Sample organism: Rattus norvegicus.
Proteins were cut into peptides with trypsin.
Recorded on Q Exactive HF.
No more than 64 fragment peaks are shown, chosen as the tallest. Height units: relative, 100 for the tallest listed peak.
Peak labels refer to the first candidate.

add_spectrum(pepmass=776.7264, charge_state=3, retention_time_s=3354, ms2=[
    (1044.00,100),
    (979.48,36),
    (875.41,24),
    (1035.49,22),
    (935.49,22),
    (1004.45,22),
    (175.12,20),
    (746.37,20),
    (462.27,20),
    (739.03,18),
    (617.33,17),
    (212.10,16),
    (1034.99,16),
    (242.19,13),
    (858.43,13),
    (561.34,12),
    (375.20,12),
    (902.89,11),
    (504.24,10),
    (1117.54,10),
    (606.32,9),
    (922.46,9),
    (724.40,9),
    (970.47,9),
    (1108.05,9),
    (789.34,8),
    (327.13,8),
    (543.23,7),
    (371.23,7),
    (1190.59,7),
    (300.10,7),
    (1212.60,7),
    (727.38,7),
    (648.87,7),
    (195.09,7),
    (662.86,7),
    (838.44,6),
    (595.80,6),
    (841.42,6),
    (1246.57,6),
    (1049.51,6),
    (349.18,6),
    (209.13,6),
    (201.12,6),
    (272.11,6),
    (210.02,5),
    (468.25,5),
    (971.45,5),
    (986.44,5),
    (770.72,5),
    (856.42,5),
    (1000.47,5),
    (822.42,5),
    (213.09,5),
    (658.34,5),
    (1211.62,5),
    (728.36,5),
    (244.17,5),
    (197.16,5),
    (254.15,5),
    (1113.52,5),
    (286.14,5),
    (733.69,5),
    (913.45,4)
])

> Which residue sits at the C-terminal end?
Arginine, i.e. R.

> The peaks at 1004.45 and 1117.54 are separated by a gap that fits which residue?
Gap of 113.09 observed, consistent with residue mass 113.08 for leucine or isoleucine (L/I).

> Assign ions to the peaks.
ion	m/z
y17²⁺	1044.00
y16²⁺	979.48
y7	875.41
y17-NH3²⁺	1035.49
y8	1004.45
y1	175.12
y6	746.37
y18³⁺	739.03
y5	617.33
y17-H2O²⁺	1034.99
b2	242.19
y14²⁺	858.43
y3	375.20
y4	504.24
y9	1117.54
b10²⁺	606.32
y15²⁺	922.46
y16-H2O²⁺	970.47
y18²⁺	1108.05
b3	371.23
b12²⁺	727.38
b11²⁺	662.86
y10	1246.57
b4-NH3	468.25
y8-H2O	986.44
precursor-H2O³⁺	770.72
b14²⁺	856.42
b10	1211.62
y6-H2O	728.36
y15-H2O²⁺	913.45

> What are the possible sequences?
LKENQARIEELEEELEAER, probability 99%